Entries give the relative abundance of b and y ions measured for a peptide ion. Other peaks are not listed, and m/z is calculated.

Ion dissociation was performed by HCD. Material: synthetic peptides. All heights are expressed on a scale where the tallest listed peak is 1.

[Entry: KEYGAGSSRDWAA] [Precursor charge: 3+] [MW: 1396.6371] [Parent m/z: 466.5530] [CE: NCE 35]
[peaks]
526.244 1.00 <b10++>
161.092 0.44 <y2>
478.230 0.42 <b4>
619.283 0.41 <b11++>
258.145 0.28 <b2>
549.267 0.23 <b5>
606.288 0.23 <b6>
654.802 0.22 <b12++>
1051.480 0.20 <b10>
421.208 0.16 <b3>
705.331 0.16 <y6>
468.730 0.06 <b9++>
618.299 0.06 <y5>
792.363 0.06 <y7>
849.385 0.06 <y8>
693.320 0.02 <b7>
END

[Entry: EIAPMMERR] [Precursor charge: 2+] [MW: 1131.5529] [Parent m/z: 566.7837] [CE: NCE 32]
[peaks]
410.202 1.00 <y6++>
445.720 0.64 <y7++>
502.262 0.57 <y8++>
175.119 0.49 <y1>
243.134 0.38 <b2>
331.220 0.36 <y2>
819.396 0.30 <y6>
890.434 0.23 <y7>
958.448 0.11 <b8>
296.155 0.09 <y4++>
722.344 0.06 <y5>
591.303 0.05 <y4>
314.171 0.03 <b3>
460.263 0.03 <y3>
END

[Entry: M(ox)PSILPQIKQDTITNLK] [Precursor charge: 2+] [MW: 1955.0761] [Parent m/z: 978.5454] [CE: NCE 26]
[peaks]
1398.795 1.00 <y12>
558.296 0.55 <b5>
445.212 0.21 <b4>
699.901 0.21 <y12++>
245.095 0.14 <b2>
856.501 0.14 <y15++>
1511.879 0.14 <y13>
475.287 0.10 <y4>
1060.600 0.10 <y9>
147.113 0.07 <y1>
332.127 0.07 <b3>
374.240 0.07 <y3>
689.419 0.07 <y6>
756.443 0.07 <y13++>
896.491 0.07 <b8>
260.197 0.03 <y2>
804.446 0.03 <y7>
932.505 0.03 <y8>
1173.684 0.03 <y10>
1267.672 0.03 <b11>
1368.719 0.03 <b12>
1481.803 0.03 <b13>
END

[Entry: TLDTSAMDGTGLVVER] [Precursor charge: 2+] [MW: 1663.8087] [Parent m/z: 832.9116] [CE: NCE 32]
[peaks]
1076.541 1.00 <y10>
830.473 0.96 <y8>
945.500 0.89 <y9>
1147.578 0.67 <y11>
1234.610 0.55 <y12>
1450.684 0.42 <y14>
215.139 0.38 <b2>
330.166 0.38 <b3>
1335.657 0.35 <y13>
175.119 0.33 <y1>
403.230 0.29 <y3>
672.404 0.27 <y6>
502.298 0.17 <y4>
431.214 0.15 <b4>
END

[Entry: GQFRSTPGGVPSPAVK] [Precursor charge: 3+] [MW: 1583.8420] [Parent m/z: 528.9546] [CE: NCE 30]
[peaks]
598.356 1.00 <y6>
888.432 0.57 <b9>
299.682 0.35 <y6++>
414.271 0.23 <y4>
677.337 0.18 <b6>
987.501 0.15 <b10>
444.720 0.13 <b9++>
700.388 0.11 <y14++>
454.764 0.08 <y10++>
494.254 0.06 <b10++>
501.303 0.06 <y5>
811.467 0.06 <y9>
147.113 0.04 <y1>
186.087 0.04 <b2>
831.411 0.04 <b8>
908.520 0.04 <y10>
754.446 0.03 <y8>
246.181 0.02 <y2>
387.698 0.02 <b7++>
416.209 0.02 <b8++>
489.257 0.02 <b4>
END

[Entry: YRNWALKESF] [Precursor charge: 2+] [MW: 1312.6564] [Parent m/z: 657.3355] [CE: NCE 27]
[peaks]
531.280 1.00 <b8++>
804.415 0.96 <b6>
574.796 0.63 <b9++>
932.510 0.58 <b7>
691.331 0.36 <b5>
510.256 0.27 <y4>
166.086 0.19 <y1>
253.118 0.18 <y2>
1061.553 0.15 <b8>
620.294 0.09 <b4>
623.340 0.09 <y5>
382.161 0.08 <y3>
320.172 0.04 <b2>
434.215 0.04 <b3>
466.759 0.04 <b7++>
694.377 0.04 <y6>
346.169 0.02 <b5++>
575.804 0.02 <y9++>
994.499 0.02 <y8>
END

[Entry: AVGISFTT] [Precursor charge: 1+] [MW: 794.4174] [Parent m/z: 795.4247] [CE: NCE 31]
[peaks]
228.134 1.00 <b3>
171.113 0.39 <b2>
221.113 0.30 <y2>
341.218 0.18 <b4>
428.250 0.12 <b5>
575.319 0.09 <b6>
368.182 0.05 <y3>
676.366 0.04 <b7>
455.214 0.03 <y4>
120.066 0.02 <y1>
END

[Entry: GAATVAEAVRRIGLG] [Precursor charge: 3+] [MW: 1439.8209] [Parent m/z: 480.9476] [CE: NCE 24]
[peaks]
656.888 1.00 <y13++>
621.370 0.80 <y12++>
570.846 0.59 <y11++>
521.312 0.40 <y10++>
129.066 0.19 <b2>
200.103 0.09 <b3>
301.151 0.05 <b4>
485.793 0.04 <y9++>
421.272 0.02 <y8++>
626.860 0.01 <b13++>
END

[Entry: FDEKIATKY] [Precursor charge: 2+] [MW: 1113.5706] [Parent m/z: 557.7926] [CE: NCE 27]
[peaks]
182.081 1.00 <y1>
805.409 0.46 <b7>
263.103 0.43 <b2>
426.745 0.43 <y7++>
467.256 0.31 <b8++>
484.258 0.28 <y8++>
852.483 0.27 <y7>
482.261 0.25 <y4>
595.345 0.25 <y5>
704.361 0.24 <b6>
310.176 0.22 <y2>
633.324 0.21 <b5>
967.509 0.20 <y8>
392.145 0.16 <b3>
411.224 0.16 <y3>
723.440 0.16 <y6>
520.240 0.13 <b4>
END

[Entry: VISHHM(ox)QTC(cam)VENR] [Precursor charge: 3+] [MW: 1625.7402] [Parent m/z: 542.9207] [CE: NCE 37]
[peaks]
677.304 1.00 <y5>
595.756 0.99 <y9++>
906.410 0.94 <y7>
289.162 0.90 <y2>
778.351 0.82 <y6>
517.273 0.65 <y4>
418.204 0.55 <y3>
707.801 0.55 <y11++>
1053.445 0.42 <y8>
213.160 0.39 <b2>
175.119 0.28 <y1>
664.285 0.25 <y10++>
764.343 0.18 <y12++>
1190.504 0.18 <y9>
555.745 0.17 <b9++>
574.310 0.13 <b5>
425.205 0.10 <b7++>
1110.482 0.06 <b9>
300.192 0.04 <b3>
437.251 0.04 <b4>
END